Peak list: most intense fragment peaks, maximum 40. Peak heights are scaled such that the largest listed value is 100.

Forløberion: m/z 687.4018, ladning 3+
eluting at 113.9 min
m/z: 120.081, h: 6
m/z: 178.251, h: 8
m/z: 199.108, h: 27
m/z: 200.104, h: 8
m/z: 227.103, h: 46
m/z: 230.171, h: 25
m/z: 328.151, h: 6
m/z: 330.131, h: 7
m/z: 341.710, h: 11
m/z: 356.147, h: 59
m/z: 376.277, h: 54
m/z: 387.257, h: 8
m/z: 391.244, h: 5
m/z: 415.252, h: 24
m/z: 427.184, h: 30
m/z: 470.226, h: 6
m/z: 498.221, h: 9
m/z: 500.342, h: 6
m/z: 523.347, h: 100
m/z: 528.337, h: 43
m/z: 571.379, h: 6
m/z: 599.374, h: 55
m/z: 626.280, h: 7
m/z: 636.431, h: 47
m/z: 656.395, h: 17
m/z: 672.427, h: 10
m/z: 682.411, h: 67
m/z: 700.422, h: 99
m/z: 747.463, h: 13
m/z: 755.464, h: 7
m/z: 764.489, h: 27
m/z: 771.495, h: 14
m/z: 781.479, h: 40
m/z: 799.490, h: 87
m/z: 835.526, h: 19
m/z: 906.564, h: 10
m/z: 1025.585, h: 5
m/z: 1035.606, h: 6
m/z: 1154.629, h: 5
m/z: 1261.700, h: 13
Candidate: [+229.1629]-GGALATVPEEAAQLFK[+229.1629]
How sure: confident, 99%
Mass error: +5.6 ppm
Intensity explained: 94%
Bonds covered: 12 of 15
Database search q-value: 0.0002
Observed mass: 2059.184 Da
Order taken from the database: G1-A3, P8-E9
Peaks accounted for:
  120.08 Imm-F
  199.11 int(PE-CO)
  200.10 int(AQ)
  227.10 int(PE)
  230.17 intact tag
  330.13 int(EEA)
  356.15 int(PEE)
  376.28 y1
  387.26 a3
  415.25 b3
  427.18 int(PEEA)
  498.22 int(PEEAA)
  500.34 a4
  523.35 y2
  528.34 b4
  571.38 a5
  599.37 b5
  626.28 int(PEEAAQ)
  636.43 y3
  672.43 a6
  682.41 b6-H2O
  700.42 b6
  747.46 y4-NH3
  764.49 y4
  771.50 a7
  781.48 b7-H2O
  799.49 b7
  835.53 y5
  906.56 y6
  1025.59 b9
  1035.61 y7
  1154.63 b10
  1261.70 y9

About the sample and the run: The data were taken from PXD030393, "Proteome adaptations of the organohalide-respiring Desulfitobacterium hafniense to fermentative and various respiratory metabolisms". Source organism: Desulfitobacterium hafniense DCB-2. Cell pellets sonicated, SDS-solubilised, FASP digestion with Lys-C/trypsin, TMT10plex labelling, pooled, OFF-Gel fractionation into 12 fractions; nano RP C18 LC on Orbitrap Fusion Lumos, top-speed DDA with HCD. Experimental condition: strain: DCB-2; material: cells; extract: OFF-Gel peptide fraction; fraction: 02. Enzymatic digestion was performed using trypsin. Fragment spectra were generated by HCD and measured on Orbitrap Fusion Lumos.